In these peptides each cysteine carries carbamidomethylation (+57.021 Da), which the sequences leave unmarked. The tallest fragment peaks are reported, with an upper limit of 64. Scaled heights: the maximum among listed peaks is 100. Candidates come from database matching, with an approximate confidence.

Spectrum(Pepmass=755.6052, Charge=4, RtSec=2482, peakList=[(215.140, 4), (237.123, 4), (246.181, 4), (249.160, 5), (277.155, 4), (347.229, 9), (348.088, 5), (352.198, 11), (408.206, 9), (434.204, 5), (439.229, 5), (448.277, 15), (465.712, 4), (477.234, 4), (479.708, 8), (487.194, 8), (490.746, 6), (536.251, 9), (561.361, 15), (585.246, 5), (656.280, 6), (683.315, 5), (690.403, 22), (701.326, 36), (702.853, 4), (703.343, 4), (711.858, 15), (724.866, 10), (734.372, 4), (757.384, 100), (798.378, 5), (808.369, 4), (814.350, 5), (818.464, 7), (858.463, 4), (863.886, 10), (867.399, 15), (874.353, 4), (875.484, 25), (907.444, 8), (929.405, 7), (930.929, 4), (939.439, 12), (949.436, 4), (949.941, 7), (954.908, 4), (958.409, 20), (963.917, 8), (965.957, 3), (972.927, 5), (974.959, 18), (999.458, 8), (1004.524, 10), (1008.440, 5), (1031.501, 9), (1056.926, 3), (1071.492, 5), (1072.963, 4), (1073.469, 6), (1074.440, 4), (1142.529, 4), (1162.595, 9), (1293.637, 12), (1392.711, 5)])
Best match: TLHSFDPCLACSTHVMSAEGQELTTVK
ID confidence: 99%
Modified residues: only the fixed ones
Mass error: +1.0 ppm
Explained intensity: 58%
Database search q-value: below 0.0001
Protein: Uptake hydrogenase large subunit (hoxG, P31891)
Protein's organism: Cupriavidus necator
Observed mass: 3018.392 Da
Assigned peaks: 246.181 y2, 347.229 y3, 448.277 y4, 561.361 y5, 690.403 y6, 818.464 y7, 875.484 y8, 1004.524 y9, 1162.595 y11, 1293.637 y12, 1392.711 y13, 939.439 y17++, 974.959 y18++, 1031.501 y19++, 215.140 b2, 352.198 b3, 439.229 b4, 701.326 b6, 798.378 b7, 958.409 b8, 479.708 b8++, 1071.492 b9, 536.251 b9++, 1142.529 b10, 814.350 b14++, 863.886 b15++, 929.405 b16++, 972.927 b17++, 1008.440 b18++, 1072.963 b19++, 858.463 y8-NH3, 930.929 y17-NH3++, 965.957 y18-H2O++, 683.315 b6-H2O, 963.917 b17-H2O++, 487.194 internal HSFD, 1073.469 b19++ 13C

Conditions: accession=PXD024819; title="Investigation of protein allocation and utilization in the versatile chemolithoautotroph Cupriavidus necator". The origin of the sample is Cupriavidus necator H16. Sample conditions: strain: H16 (DSM 428); genome: GCA_000009285.2; material: whole cells; setting: chemostat steady state; medium: minimal medium, ammonium limitation (fructose carbon source); dilution rate: 0.25 per hour. The digestion used trypsin. The spectra come from Q Exactive HF, and fragmentation was by HCD.